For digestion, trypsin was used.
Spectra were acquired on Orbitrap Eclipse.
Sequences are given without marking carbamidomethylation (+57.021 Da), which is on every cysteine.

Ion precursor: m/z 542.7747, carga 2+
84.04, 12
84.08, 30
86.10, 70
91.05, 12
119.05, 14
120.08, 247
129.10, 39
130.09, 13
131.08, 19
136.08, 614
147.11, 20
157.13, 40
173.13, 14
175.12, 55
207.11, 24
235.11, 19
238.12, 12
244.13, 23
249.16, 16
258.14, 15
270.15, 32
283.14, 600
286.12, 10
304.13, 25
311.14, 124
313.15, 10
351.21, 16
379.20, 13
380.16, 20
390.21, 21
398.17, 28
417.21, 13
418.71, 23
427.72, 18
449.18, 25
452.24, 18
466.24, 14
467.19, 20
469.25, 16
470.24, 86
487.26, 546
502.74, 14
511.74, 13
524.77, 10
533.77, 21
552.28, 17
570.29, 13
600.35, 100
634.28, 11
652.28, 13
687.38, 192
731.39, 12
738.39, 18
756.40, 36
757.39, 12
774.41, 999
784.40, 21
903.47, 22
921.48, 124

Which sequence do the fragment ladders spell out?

Neutral precursor mass: 1083.535 Da, from m/z 542.7747 at charge 2+.

Here is the y series, read from the C-terminus and starting from water plus a proton (19.018):
y1 175.12: +156.10 = R
y3 390.21: +215.09 = maybe N + T, or Q + S; order not shown
y4 487.26: +97.05 = P
y5 600.35: +113.09 = L/I
y6 687.38: +87.03 = S
y7 774.41: +87.03 = S
y8 921.48: +147.07 = F
Gap between the last y ion and the whole peptide (MH+): 163.06 = Y

b series (read from the N-terminus; start 1.007, a proton):
b2 311.14: +310.13 = maybe F + Y; order not shown
b3 398.17: +87.03 = S

Together the steps give YFSSLP[gap 215.09]R, with each open stretch written as its mass. L stands for leucine or isoleucine, which have the same mass.

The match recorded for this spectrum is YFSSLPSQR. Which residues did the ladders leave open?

The gap of 215.09 is SQ, calculated 215.091.
The whole peptide comes to 1083.535 Da, against 1083.535 measured.

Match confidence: 99%
Fragment ions: 175.12: y1; 390.21: y3; 487.26: y4; 244.13: y4²⁺; 600.35: y5; 687.38: y6; 774.41: y7; 921.48: y8; 311.14: b2; 398.17: b3; 469.25: y4-H2O; 470.24: y4-NH3; 756.40: y7-H2O; 757.39: y7-NH3; 903.47: y8-H2O; 452.24: y8-H2O²⁺; 380.16: b3-H2O; 467.19: b4-H2O; 283.14: a2; 533.77: precursor-H2O²⁺; 207.11: internal FS-CO; 235.11: internal FS; 313.15: internal PSQ; 84.04: imm(Q-NH3); 86.10: imm(L/I); 120.08: imm(F); 136.08: imm(Y)